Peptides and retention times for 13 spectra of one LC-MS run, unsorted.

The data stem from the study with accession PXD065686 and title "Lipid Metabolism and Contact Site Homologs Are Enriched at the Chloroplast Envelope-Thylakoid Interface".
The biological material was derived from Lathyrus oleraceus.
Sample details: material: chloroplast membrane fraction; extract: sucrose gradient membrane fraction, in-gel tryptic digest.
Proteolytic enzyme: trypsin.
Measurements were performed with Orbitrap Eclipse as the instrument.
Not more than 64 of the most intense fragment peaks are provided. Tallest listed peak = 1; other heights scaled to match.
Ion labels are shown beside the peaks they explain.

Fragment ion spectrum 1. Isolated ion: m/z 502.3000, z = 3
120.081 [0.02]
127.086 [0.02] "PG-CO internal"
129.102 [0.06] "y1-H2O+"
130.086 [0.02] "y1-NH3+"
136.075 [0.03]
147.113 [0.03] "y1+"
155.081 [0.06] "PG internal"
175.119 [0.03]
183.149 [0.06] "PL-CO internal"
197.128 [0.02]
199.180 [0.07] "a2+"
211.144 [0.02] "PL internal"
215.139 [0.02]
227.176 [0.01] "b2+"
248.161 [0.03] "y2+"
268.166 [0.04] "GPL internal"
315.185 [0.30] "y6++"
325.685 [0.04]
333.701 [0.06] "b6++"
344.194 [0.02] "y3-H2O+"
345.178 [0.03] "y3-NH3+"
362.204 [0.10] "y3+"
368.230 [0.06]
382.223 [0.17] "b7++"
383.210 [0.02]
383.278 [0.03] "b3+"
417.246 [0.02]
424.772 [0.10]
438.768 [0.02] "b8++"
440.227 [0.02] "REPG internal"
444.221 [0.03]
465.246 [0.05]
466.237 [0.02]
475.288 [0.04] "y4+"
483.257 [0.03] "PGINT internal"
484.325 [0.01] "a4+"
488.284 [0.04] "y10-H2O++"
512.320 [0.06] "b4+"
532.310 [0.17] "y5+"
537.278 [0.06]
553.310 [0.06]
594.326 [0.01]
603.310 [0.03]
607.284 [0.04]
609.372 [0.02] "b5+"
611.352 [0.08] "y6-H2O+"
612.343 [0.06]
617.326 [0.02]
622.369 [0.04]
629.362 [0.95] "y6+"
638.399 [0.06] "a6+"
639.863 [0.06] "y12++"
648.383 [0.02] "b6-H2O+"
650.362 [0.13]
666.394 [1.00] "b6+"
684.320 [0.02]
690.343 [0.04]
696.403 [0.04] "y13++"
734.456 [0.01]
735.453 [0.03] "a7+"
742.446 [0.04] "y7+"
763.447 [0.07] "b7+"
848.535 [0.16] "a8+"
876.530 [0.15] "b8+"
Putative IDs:
1) IIREPGPLPGINTK, very strong, 99%
tR = 52.4 min

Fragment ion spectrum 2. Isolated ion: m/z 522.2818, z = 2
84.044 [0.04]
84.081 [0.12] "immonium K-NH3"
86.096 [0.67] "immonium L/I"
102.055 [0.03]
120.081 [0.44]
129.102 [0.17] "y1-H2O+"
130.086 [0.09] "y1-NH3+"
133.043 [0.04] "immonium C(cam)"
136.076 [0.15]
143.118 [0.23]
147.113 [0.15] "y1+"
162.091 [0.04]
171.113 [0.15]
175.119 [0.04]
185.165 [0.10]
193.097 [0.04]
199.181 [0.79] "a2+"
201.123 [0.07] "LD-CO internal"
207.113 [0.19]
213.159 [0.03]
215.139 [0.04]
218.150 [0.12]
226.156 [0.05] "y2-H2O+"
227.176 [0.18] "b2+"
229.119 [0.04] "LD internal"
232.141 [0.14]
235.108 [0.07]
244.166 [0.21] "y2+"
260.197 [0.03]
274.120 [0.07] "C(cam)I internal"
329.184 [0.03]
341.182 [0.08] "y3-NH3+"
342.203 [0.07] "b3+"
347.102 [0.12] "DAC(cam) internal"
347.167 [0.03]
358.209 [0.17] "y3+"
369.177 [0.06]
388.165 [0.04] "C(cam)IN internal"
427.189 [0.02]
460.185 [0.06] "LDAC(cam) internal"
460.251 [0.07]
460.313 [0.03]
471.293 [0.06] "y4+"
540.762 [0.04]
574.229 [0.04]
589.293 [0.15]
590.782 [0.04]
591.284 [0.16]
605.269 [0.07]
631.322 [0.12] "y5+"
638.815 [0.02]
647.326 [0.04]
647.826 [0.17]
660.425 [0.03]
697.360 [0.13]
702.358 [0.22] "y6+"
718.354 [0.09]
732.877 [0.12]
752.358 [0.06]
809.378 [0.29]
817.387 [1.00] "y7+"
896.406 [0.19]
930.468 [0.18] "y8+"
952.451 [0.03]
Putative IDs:
1) LLDAC(cam)INPK, very strong, 99%
tR = 42.6 min

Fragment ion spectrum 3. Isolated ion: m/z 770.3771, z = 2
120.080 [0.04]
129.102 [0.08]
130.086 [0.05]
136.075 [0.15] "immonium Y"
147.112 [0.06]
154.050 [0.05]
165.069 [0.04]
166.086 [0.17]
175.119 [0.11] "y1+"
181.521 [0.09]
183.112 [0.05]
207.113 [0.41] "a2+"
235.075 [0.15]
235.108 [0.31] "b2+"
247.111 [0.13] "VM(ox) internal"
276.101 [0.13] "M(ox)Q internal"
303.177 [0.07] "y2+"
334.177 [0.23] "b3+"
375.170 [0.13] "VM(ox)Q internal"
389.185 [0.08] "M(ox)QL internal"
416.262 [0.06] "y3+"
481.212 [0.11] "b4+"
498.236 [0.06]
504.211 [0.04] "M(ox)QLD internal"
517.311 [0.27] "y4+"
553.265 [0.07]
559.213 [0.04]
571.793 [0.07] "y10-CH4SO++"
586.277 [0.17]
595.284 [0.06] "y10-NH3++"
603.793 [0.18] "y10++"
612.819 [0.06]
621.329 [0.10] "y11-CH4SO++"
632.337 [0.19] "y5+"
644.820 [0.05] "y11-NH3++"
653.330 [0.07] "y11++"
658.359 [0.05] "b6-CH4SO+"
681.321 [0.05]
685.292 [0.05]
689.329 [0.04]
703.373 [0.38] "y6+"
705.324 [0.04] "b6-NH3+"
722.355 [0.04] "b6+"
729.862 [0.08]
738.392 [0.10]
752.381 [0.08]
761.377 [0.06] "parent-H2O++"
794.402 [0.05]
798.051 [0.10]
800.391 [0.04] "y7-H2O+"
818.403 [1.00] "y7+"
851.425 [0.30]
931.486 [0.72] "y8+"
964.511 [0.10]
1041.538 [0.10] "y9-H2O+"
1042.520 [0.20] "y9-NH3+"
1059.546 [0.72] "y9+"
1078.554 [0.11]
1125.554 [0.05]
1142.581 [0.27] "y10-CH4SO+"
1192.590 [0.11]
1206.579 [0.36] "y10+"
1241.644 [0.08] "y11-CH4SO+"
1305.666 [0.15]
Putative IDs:
1) AYVM(ox)QLDADTLQR, very strong, 99%
Likely co-fragmented peptide: SM(ox)LNNLGLQNYEK (2+, m/z 770.38): y1+ 147.112, b2+ 235.075, y4+ 553.265, y5+ 681.321, b6+ 689.329, y6+ 794.402, y7+ 851.425, y8+ 964.511, y9+ 1078.554, y10+ 1192.590
tR = 55.8 min

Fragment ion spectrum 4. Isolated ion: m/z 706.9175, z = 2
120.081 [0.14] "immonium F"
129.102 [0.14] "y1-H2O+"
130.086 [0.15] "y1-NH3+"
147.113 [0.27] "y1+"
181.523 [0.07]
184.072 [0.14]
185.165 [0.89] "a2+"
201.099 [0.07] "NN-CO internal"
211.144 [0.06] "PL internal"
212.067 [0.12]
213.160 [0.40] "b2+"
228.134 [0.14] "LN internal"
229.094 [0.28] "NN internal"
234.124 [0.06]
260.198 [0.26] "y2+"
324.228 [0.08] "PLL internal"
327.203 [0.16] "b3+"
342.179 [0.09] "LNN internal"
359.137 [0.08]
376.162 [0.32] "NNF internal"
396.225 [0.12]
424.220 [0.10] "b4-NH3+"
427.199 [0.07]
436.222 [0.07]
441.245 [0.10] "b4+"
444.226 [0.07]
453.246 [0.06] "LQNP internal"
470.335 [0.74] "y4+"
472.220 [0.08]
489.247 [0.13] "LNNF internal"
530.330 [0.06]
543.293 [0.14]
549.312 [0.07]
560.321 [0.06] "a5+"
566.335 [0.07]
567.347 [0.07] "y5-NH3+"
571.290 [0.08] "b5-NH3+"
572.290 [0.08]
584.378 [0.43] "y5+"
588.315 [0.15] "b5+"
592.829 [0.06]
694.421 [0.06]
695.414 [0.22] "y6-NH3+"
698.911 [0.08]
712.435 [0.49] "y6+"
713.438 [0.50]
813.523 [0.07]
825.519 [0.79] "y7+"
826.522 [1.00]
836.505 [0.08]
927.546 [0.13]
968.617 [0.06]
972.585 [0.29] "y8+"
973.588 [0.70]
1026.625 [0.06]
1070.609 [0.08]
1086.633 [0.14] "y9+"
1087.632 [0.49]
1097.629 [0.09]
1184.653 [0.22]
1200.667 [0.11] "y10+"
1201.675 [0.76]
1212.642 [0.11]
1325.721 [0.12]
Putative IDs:
1) VLNNFLQNPLLK, very strong, 99%
tR = 88.6 min

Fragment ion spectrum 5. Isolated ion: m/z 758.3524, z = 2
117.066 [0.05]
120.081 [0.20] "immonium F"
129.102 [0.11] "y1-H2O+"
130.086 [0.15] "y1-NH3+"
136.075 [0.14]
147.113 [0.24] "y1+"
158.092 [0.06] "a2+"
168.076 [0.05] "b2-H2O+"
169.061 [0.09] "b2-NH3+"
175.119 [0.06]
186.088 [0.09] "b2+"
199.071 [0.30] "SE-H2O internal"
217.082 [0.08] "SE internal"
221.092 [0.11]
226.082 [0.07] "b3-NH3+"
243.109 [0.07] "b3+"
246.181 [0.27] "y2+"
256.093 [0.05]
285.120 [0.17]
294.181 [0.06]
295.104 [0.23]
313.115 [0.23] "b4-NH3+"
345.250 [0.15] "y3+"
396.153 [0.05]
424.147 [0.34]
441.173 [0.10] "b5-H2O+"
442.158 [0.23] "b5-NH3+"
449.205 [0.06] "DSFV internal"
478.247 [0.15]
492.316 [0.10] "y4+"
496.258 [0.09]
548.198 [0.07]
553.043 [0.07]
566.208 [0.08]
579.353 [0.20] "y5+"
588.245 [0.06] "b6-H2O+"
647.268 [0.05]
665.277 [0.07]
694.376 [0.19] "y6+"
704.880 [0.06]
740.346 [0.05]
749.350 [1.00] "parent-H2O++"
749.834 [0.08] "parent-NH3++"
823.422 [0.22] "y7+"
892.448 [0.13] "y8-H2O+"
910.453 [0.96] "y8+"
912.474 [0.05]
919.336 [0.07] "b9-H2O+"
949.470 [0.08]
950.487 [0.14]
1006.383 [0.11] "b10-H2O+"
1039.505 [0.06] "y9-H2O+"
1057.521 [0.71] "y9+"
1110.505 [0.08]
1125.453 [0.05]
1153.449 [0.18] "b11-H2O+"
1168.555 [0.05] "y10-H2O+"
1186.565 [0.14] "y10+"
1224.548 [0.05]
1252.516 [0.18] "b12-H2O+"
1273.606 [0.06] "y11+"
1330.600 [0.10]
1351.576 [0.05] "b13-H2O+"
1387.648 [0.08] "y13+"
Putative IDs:
1) QGGSEFSEDSFVVK, very strong, 99%
tR = 61.3 min

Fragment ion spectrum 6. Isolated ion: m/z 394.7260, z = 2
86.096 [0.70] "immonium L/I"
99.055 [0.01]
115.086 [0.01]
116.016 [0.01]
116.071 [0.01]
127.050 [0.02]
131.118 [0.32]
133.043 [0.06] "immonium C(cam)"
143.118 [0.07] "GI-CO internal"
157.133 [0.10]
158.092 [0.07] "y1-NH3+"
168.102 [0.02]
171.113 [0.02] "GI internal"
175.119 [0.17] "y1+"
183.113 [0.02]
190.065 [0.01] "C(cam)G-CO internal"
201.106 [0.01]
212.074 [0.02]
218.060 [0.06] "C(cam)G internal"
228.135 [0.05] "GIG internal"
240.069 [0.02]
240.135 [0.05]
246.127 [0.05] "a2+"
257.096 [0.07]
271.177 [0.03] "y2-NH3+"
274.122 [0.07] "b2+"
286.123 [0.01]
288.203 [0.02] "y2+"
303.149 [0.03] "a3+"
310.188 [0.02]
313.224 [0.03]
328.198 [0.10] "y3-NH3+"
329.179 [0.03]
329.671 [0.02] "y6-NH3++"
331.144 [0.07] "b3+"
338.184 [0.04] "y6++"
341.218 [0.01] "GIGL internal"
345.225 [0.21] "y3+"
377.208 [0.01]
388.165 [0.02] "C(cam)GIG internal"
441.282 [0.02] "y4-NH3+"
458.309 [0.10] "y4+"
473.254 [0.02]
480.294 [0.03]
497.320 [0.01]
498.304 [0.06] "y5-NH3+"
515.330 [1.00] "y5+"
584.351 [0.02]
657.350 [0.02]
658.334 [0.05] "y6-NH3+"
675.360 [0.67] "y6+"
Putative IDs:
1) LC(cam)GIGLR, very strong, 99%
tR = 38.1 min

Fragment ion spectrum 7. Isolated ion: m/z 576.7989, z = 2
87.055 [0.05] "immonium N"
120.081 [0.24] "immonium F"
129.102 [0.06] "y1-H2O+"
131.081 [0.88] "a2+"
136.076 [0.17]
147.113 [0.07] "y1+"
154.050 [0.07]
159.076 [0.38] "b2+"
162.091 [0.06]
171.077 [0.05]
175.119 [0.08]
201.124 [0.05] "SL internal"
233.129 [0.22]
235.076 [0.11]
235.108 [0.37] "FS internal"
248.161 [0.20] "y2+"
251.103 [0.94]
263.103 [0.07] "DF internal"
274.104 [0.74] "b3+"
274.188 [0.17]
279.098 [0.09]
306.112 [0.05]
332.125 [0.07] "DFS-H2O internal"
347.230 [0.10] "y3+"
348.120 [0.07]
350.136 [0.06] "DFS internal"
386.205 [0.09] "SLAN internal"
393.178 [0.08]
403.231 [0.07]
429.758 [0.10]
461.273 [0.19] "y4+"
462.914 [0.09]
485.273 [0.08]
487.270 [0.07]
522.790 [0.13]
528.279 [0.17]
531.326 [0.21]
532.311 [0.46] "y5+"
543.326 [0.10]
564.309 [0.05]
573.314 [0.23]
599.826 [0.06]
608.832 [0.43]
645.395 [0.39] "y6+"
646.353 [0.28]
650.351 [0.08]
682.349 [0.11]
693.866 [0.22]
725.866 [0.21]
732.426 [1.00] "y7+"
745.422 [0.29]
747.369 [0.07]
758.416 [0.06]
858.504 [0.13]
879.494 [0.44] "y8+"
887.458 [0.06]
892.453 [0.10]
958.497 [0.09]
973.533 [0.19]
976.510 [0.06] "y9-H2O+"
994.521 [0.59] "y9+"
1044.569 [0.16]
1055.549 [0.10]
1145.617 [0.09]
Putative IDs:
1) SADFSLANVTK, very strong, 99%
Likely co-fragmented peptide: DYSM(ox)ATADIVDKEVR (3+, m/z 576.94): y1+ 175.119, y2+ 274.188, b2+ 279.098, y3+ 403.231, y4+ 531.326, y5+ 646.353, y6+ 745.422, y7+ 858.504, y8+ 973.533, y9+ 1044.569, y10+ 1145.617
tR = 57.0 min

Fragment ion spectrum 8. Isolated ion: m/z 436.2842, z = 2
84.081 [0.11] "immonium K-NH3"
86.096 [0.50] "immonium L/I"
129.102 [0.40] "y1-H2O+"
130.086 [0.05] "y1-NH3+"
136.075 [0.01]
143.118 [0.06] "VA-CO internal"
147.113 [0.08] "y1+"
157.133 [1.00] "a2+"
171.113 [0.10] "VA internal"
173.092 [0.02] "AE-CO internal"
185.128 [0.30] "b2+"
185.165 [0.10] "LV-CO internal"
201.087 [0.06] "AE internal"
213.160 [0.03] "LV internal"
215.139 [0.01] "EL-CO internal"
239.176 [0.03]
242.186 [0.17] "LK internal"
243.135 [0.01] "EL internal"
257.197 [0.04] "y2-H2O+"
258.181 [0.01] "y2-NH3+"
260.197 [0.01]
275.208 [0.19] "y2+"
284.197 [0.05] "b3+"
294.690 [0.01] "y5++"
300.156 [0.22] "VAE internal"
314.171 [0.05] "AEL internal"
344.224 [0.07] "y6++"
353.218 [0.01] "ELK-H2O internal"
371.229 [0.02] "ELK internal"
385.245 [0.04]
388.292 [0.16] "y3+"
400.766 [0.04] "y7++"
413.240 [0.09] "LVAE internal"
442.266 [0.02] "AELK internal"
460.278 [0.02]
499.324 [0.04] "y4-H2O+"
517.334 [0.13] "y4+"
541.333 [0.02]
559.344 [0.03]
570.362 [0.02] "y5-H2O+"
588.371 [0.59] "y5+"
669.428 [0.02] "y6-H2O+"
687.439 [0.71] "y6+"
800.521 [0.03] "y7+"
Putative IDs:
1) ALVAELKK, very strong, 99%
tR = 19.7 min

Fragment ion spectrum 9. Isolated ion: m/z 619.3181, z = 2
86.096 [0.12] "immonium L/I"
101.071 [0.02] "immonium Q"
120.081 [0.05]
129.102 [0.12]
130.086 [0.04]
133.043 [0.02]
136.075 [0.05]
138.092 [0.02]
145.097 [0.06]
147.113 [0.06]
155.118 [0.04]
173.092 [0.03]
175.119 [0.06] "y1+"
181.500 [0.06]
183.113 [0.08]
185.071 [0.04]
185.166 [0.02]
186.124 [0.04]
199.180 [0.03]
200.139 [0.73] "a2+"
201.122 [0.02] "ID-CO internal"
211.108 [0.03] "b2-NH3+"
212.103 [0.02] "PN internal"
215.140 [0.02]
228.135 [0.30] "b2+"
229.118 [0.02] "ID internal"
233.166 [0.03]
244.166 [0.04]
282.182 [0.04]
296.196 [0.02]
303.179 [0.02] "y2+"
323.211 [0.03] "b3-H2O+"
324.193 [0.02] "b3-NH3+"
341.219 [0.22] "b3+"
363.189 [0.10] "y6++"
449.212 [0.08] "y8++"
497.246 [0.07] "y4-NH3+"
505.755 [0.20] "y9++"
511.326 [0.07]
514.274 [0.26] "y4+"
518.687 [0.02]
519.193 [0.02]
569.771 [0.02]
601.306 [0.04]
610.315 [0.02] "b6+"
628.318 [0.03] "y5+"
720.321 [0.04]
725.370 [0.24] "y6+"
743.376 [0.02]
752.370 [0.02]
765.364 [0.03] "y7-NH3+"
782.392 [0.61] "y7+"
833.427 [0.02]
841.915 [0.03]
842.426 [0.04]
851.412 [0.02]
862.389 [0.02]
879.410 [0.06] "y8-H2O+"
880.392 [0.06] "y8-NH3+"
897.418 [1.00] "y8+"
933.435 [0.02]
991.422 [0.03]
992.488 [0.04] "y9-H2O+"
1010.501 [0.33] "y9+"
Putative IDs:
1) NLIDGPNPNQR, very strong, 99%
tR = 32.4 min

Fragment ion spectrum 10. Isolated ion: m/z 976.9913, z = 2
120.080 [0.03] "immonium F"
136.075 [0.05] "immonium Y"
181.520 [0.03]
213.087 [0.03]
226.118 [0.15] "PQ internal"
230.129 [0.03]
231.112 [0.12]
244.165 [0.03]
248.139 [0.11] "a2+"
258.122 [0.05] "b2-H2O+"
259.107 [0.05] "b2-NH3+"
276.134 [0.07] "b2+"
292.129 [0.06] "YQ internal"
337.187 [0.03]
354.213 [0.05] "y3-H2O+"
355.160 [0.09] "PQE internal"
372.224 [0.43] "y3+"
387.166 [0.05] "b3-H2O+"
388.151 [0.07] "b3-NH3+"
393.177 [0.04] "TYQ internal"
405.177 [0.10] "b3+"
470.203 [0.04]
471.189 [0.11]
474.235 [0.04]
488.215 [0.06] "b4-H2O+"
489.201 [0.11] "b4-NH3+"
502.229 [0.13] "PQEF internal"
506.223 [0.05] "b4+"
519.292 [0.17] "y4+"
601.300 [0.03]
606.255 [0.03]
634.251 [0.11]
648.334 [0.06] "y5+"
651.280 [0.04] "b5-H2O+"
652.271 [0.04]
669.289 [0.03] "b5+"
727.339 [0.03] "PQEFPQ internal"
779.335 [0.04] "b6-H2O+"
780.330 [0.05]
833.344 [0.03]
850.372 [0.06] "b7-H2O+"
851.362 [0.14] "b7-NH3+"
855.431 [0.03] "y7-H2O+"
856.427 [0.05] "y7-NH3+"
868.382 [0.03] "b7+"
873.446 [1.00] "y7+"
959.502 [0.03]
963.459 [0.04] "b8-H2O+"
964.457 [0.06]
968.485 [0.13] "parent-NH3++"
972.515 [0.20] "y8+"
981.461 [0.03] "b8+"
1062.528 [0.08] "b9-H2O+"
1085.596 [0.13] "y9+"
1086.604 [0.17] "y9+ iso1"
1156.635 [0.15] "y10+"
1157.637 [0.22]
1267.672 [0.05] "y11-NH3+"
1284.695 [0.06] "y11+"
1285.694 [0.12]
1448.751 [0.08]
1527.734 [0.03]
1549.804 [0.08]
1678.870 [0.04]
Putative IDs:
1) QFETYQALVPQEFPQK, very strong, 99%
tR = 81.4 min

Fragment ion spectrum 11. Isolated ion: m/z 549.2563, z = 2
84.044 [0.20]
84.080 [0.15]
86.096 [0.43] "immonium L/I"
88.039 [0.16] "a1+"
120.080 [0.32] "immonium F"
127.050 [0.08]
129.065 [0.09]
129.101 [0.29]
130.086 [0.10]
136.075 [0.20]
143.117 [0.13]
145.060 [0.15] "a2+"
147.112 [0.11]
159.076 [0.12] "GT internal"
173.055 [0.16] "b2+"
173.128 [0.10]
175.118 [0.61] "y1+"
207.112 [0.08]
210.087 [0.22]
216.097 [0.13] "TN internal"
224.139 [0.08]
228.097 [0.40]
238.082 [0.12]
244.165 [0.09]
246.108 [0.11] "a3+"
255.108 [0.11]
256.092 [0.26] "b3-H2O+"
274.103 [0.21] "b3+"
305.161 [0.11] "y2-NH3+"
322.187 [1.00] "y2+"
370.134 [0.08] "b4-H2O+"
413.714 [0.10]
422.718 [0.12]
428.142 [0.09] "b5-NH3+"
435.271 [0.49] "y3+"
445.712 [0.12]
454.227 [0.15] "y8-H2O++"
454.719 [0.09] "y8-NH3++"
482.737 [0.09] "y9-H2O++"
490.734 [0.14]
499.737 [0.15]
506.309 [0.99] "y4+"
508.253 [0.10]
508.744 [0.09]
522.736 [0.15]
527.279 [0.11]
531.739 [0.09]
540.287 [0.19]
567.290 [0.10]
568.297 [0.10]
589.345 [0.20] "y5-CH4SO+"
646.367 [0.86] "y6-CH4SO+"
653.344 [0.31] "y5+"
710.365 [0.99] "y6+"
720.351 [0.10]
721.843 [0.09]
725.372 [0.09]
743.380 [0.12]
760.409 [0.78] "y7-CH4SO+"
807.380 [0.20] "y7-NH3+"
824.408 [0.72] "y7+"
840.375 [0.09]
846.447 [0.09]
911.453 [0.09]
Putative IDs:
1) DGTNGM(ox)AIFR, very strong, 99%
tR = 34.2 min

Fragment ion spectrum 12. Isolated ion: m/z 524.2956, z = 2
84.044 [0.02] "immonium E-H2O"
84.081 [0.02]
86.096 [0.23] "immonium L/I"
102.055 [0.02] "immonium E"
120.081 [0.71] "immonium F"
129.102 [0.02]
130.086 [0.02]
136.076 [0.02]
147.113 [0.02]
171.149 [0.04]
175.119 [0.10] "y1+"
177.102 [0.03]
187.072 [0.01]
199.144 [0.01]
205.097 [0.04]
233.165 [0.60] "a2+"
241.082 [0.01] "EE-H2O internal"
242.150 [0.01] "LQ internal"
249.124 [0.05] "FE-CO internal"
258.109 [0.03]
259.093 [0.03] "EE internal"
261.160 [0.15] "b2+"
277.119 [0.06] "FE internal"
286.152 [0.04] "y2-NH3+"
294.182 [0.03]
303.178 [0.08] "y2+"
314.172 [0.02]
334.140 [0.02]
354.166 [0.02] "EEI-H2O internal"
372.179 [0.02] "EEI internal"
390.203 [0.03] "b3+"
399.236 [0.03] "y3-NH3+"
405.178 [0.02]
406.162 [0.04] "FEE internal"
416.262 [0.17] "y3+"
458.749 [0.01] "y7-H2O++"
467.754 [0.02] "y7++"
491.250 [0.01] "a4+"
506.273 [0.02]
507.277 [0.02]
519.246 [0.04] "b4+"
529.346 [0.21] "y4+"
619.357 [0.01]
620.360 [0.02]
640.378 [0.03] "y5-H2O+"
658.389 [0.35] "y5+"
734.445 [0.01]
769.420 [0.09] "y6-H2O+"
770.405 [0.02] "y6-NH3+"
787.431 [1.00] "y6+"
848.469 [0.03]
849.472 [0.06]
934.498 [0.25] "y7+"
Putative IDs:
1) LFEEILQR, very strong, 99%
tR = 72.4 min

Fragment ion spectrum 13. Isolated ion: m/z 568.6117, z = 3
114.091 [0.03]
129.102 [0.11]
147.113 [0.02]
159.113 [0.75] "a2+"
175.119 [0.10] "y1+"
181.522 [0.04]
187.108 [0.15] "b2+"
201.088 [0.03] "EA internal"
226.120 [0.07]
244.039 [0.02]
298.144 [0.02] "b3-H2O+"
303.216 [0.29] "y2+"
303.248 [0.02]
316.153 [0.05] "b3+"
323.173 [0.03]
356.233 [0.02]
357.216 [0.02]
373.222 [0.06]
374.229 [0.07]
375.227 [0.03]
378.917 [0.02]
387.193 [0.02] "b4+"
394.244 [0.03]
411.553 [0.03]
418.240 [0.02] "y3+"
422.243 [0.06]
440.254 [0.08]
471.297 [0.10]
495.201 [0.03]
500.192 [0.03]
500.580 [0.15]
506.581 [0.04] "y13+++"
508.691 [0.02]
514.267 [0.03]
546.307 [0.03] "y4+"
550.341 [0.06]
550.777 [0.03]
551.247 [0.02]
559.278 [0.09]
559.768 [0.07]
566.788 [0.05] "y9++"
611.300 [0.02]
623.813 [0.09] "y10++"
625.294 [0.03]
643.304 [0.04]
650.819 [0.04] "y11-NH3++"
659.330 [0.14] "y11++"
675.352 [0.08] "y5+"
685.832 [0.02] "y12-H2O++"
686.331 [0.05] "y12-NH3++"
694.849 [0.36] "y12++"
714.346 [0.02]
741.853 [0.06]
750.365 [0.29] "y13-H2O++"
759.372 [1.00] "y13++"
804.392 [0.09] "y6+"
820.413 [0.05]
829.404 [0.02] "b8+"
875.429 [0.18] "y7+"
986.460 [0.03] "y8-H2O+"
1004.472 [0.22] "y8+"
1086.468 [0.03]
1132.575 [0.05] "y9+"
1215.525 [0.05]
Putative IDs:
1) SVEAANKEAEEQDKR, very strong, 99%
tR = 12.1 min